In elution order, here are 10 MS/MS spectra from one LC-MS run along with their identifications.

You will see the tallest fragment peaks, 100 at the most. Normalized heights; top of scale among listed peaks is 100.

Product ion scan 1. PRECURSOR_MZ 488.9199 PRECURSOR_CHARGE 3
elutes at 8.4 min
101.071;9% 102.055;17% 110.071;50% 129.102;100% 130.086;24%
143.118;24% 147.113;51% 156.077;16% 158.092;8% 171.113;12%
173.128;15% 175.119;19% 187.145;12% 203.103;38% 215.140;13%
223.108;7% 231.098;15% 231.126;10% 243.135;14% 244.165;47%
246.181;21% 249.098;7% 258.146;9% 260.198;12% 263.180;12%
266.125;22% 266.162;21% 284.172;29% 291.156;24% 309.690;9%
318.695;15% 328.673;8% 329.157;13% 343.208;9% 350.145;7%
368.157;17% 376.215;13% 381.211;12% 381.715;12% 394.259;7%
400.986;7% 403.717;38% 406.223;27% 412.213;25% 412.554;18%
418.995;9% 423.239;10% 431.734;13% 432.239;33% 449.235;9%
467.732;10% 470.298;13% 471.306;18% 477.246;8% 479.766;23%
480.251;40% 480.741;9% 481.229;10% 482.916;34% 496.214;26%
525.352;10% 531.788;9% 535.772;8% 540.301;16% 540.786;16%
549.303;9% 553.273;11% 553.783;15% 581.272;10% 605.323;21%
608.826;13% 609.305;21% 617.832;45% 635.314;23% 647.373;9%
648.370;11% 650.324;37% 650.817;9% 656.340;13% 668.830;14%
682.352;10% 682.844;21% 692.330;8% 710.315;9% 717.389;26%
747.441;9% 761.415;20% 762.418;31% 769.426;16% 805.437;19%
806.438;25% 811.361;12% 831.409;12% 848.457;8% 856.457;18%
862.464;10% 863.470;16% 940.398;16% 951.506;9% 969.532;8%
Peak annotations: y1-H2O+ 129.102 | y1+ 147.113 | imm(H) 110.071 | y10++ 617.832 | a2+ 203.103 | precursor-H2O+++ 482.916 | y2+ 284.172 | b4+ 496.214 | y1-NH3+ 130.086 | b5+ 609.305 | y2-H2O+ 266.162 | y7+ 856.457 | imm(E) 102.055 | b3+ 368.157 | y6+ 769.426 | b8+ 940.398 | y9-NH3++ 540.786 | y9-H2O++ 540.301 | b2+ 231.098 | y5-H2O++ 318.695 | y10-H2O++ 608.826 | y6-H2O++ 376.215 | y4++ 263.180 | b7+ 811.361 | y4+ 525.352 | y11++ 682.352 | imm(Q) 101.071 | y9++ 549.303 | b11-H2O++ 650.817 | y8+ 969.532 | y3-H2O+ 394.259 | b3-H2O+ 350.145
Peptide candidates: {"TEHQISDEIKHK": "very strong"}
Calculated mass: 1463.7369 Da
Protein's organism: Cellulophaga lytica

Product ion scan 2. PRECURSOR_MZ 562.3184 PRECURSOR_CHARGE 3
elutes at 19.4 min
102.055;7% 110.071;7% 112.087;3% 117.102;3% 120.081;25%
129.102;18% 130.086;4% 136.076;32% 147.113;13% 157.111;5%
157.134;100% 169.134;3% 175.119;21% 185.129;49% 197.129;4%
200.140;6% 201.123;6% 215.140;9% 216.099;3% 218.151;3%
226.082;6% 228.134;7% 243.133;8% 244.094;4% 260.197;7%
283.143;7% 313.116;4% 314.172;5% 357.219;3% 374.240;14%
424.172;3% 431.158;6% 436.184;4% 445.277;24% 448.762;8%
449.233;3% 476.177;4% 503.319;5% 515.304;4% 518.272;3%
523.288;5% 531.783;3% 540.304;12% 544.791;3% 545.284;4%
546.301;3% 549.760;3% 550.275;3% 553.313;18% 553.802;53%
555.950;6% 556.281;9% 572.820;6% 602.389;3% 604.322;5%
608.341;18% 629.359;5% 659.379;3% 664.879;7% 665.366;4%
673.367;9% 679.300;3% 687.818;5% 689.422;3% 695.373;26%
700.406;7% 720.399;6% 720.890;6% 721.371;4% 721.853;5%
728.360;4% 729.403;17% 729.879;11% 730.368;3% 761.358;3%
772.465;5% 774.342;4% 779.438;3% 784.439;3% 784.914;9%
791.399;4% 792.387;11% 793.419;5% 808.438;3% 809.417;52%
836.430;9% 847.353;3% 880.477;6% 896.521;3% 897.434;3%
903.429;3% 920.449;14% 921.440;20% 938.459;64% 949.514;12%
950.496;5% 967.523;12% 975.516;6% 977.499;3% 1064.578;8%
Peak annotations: y1-H2O+ 129.102 | y12++ 729.403 | y1+ 147.113 | y13-NH3++ 784.914 | y11++ 664.879 | imm(E) 102.055 | b2+ 228.134 | a2+ 200.140 | y12-NH3++ 720.890 | y12-H2O++ 720.399 | y9++ 572.820 | y13++ 793.419 | b5-H2O+ 523.288 | y6+ 772.465 | y10++ 629.359 | y1-NH3+ 130.086 | y8++ 515.304 | y5+ 659.379 | imm(R-NH3) 112.087 | y4+ 546.301
Peptide candidates: {"VQEAIDEKLLNERK": "strong"}
Calculated mass: 1683.9155 Da
Protein's organism: Cellulophaga lytica
Probable co-eluting peptide: ALENSYANIK (2+), giving b2+ 185.129 | y2+ 260.197 | b3+ 314.172 | y3+ 374.240 | y4+ 445.277 | y5+ 608.341 | y6+ 695.373 | y7+ 809.417 | y8+ 938.459

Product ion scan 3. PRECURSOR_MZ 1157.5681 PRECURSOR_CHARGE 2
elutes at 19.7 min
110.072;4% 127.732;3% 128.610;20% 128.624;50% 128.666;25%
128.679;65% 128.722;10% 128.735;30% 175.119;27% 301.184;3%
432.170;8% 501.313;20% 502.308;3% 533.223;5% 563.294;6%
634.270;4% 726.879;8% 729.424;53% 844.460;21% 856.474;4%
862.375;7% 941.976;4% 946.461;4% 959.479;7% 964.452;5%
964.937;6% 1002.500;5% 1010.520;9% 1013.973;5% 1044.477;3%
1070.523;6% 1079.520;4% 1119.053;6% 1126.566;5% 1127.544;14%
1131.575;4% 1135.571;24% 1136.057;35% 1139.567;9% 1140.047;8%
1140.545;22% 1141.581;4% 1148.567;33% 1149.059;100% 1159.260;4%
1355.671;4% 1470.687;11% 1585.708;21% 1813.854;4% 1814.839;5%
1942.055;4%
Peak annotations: precursor-NH3++ 1149.059 | y6+ 729.424 | precursor-H2O++ 1148.567 | y1+ 175.119 | y7+ 844.460 | b13+ 1585.708 | y4+ 501.313 | b12+ 1470.687 | y17++ 1010.520 | b3+ 432.170 | y12++ 726.879 | b7+ 862.375 | y8+ 959.479 | b18++ 1070.523 | b17++ 1013.973 | b4+ 533.223 | b16++ 964.452 | b5+ 634.270 | imm(H) 110.072 | y16++ 941.976 | b11+ 1355.671 | b9-H2O+ 1044.477
Peptide candidates: {"YMHTTVETVHRDDVENVIR": "very strong"}
Calculated mass: 2313.1172 Da
Protein's organism: Cellulophaga lytica

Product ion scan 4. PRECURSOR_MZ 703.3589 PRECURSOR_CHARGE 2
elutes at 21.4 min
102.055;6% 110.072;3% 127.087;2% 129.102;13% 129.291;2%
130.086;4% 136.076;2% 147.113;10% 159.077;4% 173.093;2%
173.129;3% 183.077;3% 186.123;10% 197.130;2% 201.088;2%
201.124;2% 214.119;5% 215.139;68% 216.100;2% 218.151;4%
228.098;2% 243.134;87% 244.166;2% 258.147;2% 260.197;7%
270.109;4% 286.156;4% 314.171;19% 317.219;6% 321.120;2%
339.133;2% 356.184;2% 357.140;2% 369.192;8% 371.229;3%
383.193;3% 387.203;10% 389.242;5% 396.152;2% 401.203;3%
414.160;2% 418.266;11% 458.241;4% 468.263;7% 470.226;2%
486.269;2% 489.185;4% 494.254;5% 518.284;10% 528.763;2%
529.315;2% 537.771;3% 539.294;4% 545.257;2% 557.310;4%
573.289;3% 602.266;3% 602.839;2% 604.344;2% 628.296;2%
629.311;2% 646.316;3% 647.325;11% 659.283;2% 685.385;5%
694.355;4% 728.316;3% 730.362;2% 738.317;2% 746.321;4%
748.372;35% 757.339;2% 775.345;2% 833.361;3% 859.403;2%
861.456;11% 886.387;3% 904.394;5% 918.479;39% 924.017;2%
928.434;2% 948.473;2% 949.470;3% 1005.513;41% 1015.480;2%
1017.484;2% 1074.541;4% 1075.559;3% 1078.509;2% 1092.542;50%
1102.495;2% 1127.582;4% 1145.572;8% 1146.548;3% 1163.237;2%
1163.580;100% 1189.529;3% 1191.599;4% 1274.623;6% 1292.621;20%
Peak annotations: y11+ 1163.580 | b2+ 243.134 | a2+ 215.139 | y10+ 1092.542 | y9+ 1005.513 | y8+ 918.479 | y6+ 748.372 | y12+ 1292.621 | b3+ 314.171 | y1-H2O+ 129.102 | y5+ 647.325 | y7+ 861.456 | y1+ 147.113 | y4+ 518.284 | y11-H2O+ 1145.572 | y2+ 260.197 | y12-H2O+ 1274.623 | imm(E) 102.055 | y3+ 389.242 | y9-H2O++ 494.254 | y10-H2O+ 1074.541 | y1-NH3+ 130.086 | int(TEEE) 489.185 | int(AS) 159.077 | precursor-H2O++ 694.355 | y3-H2O+ 371.229 | b4-H2O+ 383.193 | b4+ 401.203 | y11-NH3+ 1146.548 | y10-H2O++ 537.771 | int(EA-H2O) 183.077 | y11-H2O++ 573.289 | int(EA) 201.088 | y5-H2O+ 629.311 | y6-H2O+ 730.362 | b10+ 1017.484 | b6+ 545.257 | b5-H2O+ 470.226 | int(EA-CO) 173.093 | int(SGL) 258.147
Peptide candidates: {"IEASSGLTEEEIK": "very strong"}
Calculated mass: 1404.6984 Da
Protein's organism: Cellulophaga lytica

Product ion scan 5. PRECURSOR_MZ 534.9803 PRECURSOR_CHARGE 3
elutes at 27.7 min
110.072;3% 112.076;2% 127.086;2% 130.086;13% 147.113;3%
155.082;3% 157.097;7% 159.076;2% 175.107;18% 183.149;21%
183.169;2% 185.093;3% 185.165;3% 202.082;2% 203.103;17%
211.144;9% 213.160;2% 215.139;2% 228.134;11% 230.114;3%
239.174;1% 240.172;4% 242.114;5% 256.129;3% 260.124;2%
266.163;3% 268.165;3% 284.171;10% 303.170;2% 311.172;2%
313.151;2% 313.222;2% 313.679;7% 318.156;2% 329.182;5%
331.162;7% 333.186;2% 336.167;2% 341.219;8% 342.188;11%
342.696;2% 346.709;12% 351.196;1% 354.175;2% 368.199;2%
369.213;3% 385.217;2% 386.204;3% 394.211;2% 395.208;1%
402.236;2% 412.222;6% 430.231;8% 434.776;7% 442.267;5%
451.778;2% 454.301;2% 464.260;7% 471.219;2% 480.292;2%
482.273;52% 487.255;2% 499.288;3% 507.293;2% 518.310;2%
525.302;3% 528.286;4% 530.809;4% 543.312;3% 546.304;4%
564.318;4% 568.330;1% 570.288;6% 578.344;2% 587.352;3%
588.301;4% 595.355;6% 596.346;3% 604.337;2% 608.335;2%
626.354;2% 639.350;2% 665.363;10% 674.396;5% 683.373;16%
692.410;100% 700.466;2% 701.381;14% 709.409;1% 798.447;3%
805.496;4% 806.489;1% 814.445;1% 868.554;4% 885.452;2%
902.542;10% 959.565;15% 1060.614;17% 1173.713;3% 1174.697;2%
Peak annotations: y6+ 692.410 | y4+ 482.273 | int(PI-CO) 183.149 | a2+ 175.107 | y10+ 1060.614 | b2+ 203.103 | b8-H2O+ 683.373 | y9+ 959.565 | b8+ 701.381 | y1-NH3+ 130.086 | y6++ 346.709 | int(GAV) 228.134 | y8+ 902.542 | y2+ 284.171 | int(PI) 211.144 | int(GAVI) 341.219 | b5+ 430.231 | y4-H2O+ 464.260 | b4+ 331.162 | y5+ 595.355 | b5-H2O+ 412.222 | y6-H2O+ 674.396 | b3-H2O+ 242.114 | int(TGAV) 329.182 | y7+ 805.496 | int(PLPTH) 546.304 | y10++ 530.809 | y2-H2O+ 266.163 | b2-H2O+ 185.093 | y11+ 1173.713 | b6+ 543.312 | int(GP) 155.082 | y11++ 587.352 | int(TGA) 230.114 | int(ITGP) 369.213 | int(VI-CO) 185.165 | imm(H) 110.072 | b9+ 798.447 | b6-H2O+ 525.302 | int(TGP) 256.129 | int(GPI) 268.165 | y1+ 147.113 | int(TG) 159.076 | b4-H2O+ 313.151 | y11-H2O++ 578.344 | a5+ 402.236 | y8++ 451.778 | int(VI) 213.160 | int(GP-CO) 127.086 | int(IT) 215.139 | b3+ 260.124 | int(PTH-H2O) 318.156 | b7-H2O+ 626.354 | y9++ 480.292 | y3-NH3+ 368.199 | int(PTH) 336.167 | y3+ 385.217
Peptide candidates: {"TTGAVITGPIPLPTHK": "very strong"}
Calculated mass: 1601.9141 Da
Protein's organism: Cellulophaga lytica

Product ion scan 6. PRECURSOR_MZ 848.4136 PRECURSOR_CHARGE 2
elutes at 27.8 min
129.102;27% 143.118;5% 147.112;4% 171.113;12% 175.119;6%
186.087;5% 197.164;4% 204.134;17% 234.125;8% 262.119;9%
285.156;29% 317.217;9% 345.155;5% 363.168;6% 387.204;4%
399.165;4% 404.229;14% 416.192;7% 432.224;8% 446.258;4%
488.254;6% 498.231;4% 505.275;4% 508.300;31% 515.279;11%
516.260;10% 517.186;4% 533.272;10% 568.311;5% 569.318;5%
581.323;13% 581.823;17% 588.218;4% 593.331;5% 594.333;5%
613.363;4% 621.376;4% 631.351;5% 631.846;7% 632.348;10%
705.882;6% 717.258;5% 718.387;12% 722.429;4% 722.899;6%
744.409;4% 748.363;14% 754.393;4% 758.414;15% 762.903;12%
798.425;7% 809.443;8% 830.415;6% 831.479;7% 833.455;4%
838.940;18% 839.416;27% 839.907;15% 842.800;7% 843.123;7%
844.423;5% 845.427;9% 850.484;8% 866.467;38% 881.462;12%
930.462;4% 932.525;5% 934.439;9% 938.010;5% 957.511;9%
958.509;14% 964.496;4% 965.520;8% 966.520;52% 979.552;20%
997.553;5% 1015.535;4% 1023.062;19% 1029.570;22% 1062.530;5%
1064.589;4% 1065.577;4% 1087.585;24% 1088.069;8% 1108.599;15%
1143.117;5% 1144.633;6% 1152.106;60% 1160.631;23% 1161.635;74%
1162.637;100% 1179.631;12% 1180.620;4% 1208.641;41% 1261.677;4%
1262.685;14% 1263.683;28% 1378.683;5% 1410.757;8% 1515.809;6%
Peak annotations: y11-H2O+ isotope 1162.637 | y11-H2O+ 1161.635 | y8+ 866.467 | y4+ 508.300 | precursor-H2O++ 839.416 | y9+ 979.552 | y11-H2O++ isotope 581.823 | precursor-NH3++ 839.907 | y10+ 1108.599 | y11-H2O++ 581.323 | y11+ 1179.631 | y7+ 809.443 | y1+ 175.119 | b7+ 717.258 | b6+ 588.218 | b5+ 517.186 | y5+ 621.376
Peptide candidates: {"ASDDQAEIGGMIPHVR": "very strong"}
Calculated mass: 1694.8046 Da
Protein's organism: Cellulophaga lytica
Probable co-eluting peptide: VANFTPVDQKFEIGK (2+), giving y1+ 147.112 | b2+ 171.113 | y2+ 204.134 | b3+ 285.156 | y3+ 317.217 | b4+ 432.224 | y4+ 446.258 | b5+ 533.272 | y5+ 593.331 | b8+ 844.423 | y10+ 1160.631 | y11+ 1261.677

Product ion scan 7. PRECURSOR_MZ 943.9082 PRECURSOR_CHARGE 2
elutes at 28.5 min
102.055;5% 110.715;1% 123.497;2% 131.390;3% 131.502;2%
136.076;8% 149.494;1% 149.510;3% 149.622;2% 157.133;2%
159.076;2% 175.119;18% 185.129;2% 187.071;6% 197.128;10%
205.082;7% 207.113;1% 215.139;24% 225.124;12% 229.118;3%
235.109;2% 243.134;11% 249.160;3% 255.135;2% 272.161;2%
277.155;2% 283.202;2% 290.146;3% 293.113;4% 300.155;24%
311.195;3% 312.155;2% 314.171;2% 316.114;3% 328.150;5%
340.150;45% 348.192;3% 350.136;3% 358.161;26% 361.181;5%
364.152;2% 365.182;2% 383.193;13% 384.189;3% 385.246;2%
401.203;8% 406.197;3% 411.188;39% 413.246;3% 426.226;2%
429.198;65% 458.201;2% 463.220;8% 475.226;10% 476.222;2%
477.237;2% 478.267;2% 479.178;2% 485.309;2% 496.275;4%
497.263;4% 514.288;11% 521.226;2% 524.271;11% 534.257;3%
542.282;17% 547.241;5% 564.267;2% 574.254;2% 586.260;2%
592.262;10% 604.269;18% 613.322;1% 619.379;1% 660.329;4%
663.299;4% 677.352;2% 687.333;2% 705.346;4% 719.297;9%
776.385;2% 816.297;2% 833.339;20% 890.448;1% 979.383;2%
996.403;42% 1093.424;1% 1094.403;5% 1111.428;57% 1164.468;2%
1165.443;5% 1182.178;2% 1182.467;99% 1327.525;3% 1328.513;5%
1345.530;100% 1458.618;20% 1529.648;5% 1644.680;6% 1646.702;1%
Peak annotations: y11+ 1345.530 | y10+ 1182.467 | b4+ 429.198 | y9+ 1111.428 | b3-H2O+ 340.150 | y8+ 996.403 | b4-H2O+ 411.188 | b3+ 358.161 | a2+ 215.139 | int(IDA) 300.155 | y7+ 833.339 | y12+ 1458.618 | y5+ 604.269 | y1+ 175.119 | b5+ 542.282 | b2-H2O+ 225.124 | b2+ 243.134 | b5-H2O+ 524.271 | a5+ 514.288 | y4+ 475.226 | y6+ 719.297 | int(DALY) 463.220 | imm(Y) 136.076 | a4+ 401.203 | y14+ 1644.680 | int(DA) 187.071 | y3+ 361.181 | y13+ 1529.648 | y11-NH3+ 1328.513 | y10-NH3+ 1165.443 | a1+ 102.055 | y9-NH3+ 1094.403 | b6+ 705.346 | y2+ 290.146 | int(ALY) 348.192 | int(YAD) 350.136 | int(LY-CO) 249.160 | int(ID) 229.118 | y11-H2O+ 1327.525 | int(AL) 185.129 | b7+ 776.385 | b6-H2O+ 687.333 | int(LY) 277.155 | int(DA-CO) 159.076 | y5-H2O+ 586.260 | y8-NH3+ 979.383 | a6+ 677.352 | int(YA) 235.109 | int(AL-CO) 157.133 | y4-NH3+ 458.201 | y9-H2O+ 1093.424 | int(YA-CO) 207.113
Peptide candidates: {"EIDALYADYNDENADR": "very strong"}
Calculated mass: 1885.7966 Da
Protein's organism: Cellulophaga lytica

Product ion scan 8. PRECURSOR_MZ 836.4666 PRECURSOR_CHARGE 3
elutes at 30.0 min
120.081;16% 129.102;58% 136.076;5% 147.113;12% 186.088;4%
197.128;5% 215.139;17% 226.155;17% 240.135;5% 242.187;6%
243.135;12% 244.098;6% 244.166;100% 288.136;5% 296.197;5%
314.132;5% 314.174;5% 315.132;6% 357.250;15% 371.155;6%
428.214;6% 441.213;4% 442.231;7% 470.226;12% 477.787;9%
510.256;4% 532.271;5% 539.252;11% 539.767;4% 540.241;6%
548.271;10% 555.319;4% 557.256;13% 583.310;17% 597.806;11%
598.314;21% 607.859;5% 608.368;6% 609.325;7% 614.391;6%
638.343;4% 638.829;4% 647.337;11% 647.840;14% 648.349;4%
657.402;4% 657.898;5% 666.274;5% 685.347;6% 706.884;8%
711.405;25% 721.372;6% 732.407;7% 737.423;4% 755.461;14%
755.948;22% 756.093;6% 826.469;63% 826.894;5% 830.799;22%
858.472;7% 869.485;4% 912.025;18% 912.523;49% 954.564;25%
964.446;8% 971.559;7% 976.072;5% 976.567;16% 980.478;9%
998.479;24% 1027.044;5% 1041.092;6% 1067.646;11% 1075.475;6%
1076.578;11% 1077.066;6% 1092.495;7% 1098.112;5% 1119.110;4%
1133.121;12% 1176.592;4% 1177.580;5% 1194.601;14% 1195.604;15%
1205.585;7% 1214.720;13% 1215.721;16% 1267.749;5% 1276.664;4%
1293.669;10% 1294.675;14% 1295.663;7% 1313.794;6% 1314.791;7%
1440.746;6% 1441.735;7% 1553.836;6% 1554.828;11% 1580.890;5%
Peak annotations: y2+ 244.166 | y8+ 826.469 | y1-H2O+ 129.102 | y9+ 954.564 | y7-H2O+ 711.405 | b9+ 998.479 | precursor-NH3+++ 830.799 | y17++ 912.025 | y2-H2O+ 226.155 | a2+ 215.139 | int(PDSAVL) 583.310 | y11+ isotope 1215.721 | imm(F) 120.081 | y3+ 357.250 | b11+ isotope 1195.604 | b11+ 1194.601 | b12++ isotope 647.840 | b12+ isotope 1294.675 | y14++ 755.461 | y11+ 1214.720 | b5+ 557.256 | y21++ 1133.121 | y1+ 147.113 | int(PDSAV) 470.226 | b2+ 243.135 | b11++ 597.806 | b12++ 647.337 | b5-H2O+ 539.252 | y10+ 1067.646 | b10++ 548.271 | b12+ 1293.669 | b9-H2O+ 980.478 | y9++ 477.787 | b8++ 442.231 | int(PTDPVV) 609.325 | y12+ isotope 1314.791 | b14+ 1553.836 | b6+ 685.347 | int(IK) 242.187 | int(ANE) 315.132 | b4+ 428.214 | y6+ 614.391 | y12+ 1313.794 | b13+ 1440.746 | int(PDSA) 371.155 | y12++ isotope 657.898 | b11-NH3+ 1177.580 | y11++ 607.859 | int(PV) 197.128 | b3+ 314.174 | y18++ 976.072 | int(PVV) 296.197 | int(AN) 186.088 | b10-NH3++ 539.767 | b12-NH3++ 638.829 | y12++ 657.402 | int(PTDPV) 510.256 | b11-H2O+ 1176.592 | b12-H2O++ 638.343 | b12-NH3+ 1276.664
Peptide candidates: {"ELANEKPTDPVVFIKPDSAVLPK": "very strong"}
Calculated mass: 2506.3683 Da
Protein's organism: Cellulophaga lytica

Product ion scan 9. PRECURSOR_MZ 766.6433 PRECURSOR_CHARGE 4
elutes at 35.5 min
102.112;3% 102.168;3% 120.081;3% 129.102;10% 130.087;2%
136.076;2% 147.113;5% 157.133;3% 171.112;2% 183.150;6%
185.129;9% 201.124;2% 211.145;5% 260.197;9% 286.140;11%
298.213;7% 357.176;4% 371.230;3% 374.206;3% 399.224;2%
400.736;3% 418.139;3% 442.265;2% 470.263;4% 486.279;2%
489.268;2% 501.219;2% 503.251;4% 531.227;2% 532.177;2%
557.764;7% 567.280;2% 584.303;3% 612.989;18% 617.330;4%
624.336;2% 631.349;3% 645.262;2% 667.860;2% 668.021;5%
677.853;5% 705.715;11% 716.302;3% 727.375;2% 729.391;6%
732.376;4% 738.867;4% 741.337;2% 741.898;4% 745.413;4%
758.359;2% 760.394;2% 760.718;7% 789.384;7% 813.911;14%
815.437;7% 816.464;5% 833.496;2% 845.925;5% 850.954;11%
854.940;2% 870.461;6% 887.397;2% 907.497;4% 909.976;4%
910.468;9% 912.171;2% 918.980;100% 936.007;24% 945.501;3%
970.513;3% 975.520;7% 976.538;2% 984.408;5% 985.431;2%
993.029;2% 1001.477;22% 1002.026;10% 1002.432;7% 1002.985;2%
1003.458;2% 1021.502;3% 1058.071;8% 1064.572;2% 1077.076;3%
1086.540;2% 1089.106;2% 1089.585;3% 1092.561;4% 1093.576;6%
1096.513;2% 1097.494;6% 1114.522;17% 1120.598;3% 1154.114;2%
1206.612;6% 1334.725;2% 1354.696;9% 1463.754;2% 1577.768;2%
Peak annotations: y15++ 918.980 | y15+++ 612.989 | b10+ 1114.522 | y13++ 813.911 | b3+ 286.140 | y1-H2O+ 129.102 | y15-NH3++ 910.468 | int(LA) 185.129 | y2+ 260.197 | y16++ 975.520 | y10+ 1206.612 | int(IP-CO) 183.150 | y14++ 870.461 | b10-NH3+ 1097.494 | b9-NH3+ 984.408 | y1+ 147.113 | int(IP) 211.145 | y7+ 816.464 | y9+ 1092.561 | int(PLYE) 503.251 | y15-H2O++ 909.976 | int(ENL) 357.176 | b5+ 470.263 | y12++ 732.376 | y5+ 617.330 | y6+ 745.413 | int(LA-CO) 157.133 | int(NC[+71.0371]E) 418.139 | y8+ 945.501 | int(PLY) 374.206 | imm(F) 120.081 | a4+ 371.230 | int(PLYEK) 631.349 | b6+ 584.303 | b6-NH3+ 567.280 | y11+ 1334.725 | b8+ 887.397 | y11++ 667.860 | imm(Y) 136.076 | b2+ 171.112 | b7+ 758.359 | b4+ 399.224 | b10-H2O+ 1096.513 | y12+ 1463.754 | y1-NH3+ 130.087 | y4+ 489.268 | a5+ 442.265 | int(C[+71.0371]ENL) 531.227
Peptide candidates: {"LGDLANC[+71.0371]ENLIPLYEKNFEAKQNDLK": "strong"}
Protein's organism: Cellulophaga lytica

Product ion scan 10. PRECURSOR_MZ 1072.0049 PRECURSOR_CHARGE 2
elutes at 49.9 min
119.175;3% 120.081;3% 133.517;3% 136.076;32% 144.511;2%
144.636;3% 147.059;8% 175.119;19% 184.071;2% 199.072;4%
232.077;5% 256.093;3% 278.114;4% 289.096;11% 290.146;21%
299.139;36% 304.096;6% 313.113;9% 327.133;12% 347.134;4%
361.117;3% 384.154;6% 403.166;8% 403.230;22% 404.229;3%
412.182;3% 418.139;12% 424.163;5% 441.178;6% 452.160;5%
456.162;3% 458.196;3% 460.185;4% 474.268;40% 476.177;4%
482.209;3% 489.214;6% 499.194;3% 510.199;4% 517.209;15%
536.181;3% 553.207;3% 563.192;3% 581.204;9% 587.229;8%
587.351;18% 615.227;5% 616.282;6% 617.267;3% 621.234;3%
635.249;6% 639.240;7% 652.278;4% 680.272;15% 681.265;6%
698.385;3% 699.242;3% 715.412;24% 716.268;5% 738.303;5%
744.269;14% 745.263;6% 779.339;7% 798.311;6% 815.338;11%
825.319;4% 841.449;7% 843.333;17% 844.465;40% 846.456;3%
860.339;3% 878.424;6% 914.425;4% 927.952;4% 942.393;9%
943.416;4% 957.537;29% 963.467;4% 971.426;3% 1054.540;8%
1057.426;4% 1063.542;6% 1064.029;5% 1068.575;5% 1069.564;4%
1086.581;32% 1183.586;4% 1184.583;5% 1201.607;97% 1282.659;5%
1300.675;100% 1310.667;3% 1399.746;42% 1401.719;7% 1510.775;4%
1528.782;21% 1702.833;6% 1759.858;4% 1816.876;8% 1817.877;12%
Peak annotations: y11+ 1300.675 | y10+ 1201.607 | y12+ 1399.746 | y4+ 474.268 | a2+ 299.139 | imm(Y) 136.076 | y9+ 1086.581 | y8+ 957.537 | y6+ 715.412 | y3+ 403.230 | y13+ 1528.782 | y2+ 290.146 | y1+ 175.119 | y5+ 587.351 | b7+ 843.333 | b6+ 744.269 | y16+ isotope 1817.877 | int(GGC[+71.0371]E) 418.139 | b2+ 327.133 | int(GGC[+71.0371]) 289.096 | a7+ 815.338 | y16+ 1816.876 | a5+ 587.229 | int(C[+71.0371]EV) 403.166 | b3+ 384.154 | int(C[+71.0371]E) 304.096 | b4+ 441.178 | y14+ 1702.833 | a6+ 716.268 | int(YGGC[+71.0371]) 452.160 | y10-NH3+ 1184.583 | b5+ 615.227 | y9-H2O+ 1068.575 | y11-H2O+ 1282.659 | int(GC[+71.0371]) 232.077 | b7-H2O+ 825.319 | b9+ 1057.426 | int(GC[+71.0371]EV) 460.185 | y9-NH3+ 1069.564 | int(YGG) 278.114 | y15+ 1759.858 | y10-H2O+ 1183.586 | y13-H2O+ 1510.775 | int(GC[+71.0371]E) 361.117 | y6-NH3+ 698.385
Peptide candidates: {"YYGGC[+71.0371]EVVDEIEQLAIDR": "strong"}
Protein's organism: Cellulophaga lytica

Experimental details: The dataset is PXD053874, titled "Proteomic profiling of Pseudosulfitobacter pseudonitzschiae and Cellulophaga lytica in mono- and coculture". The study covers Cellulophaga lytica and Pseudosulfitobacter pseudonitzschiae. Cells harvested from RMAR agar plates, lysed in SDS/DTT buffer by sonication, digested using protein aggregation capture on microparticles; nano-LC (nLC1000) Orbitrap Exploris 480 data-dependent MS/MS, label-free quantification with MaxQuant. Conditions of this sample: material: cells from agar colonies; medium: RMAR agar (1.2% agar). Digestion was done with trypsin. Fragmentation by HCD; spectra measured on Orbitrap Exploris 480.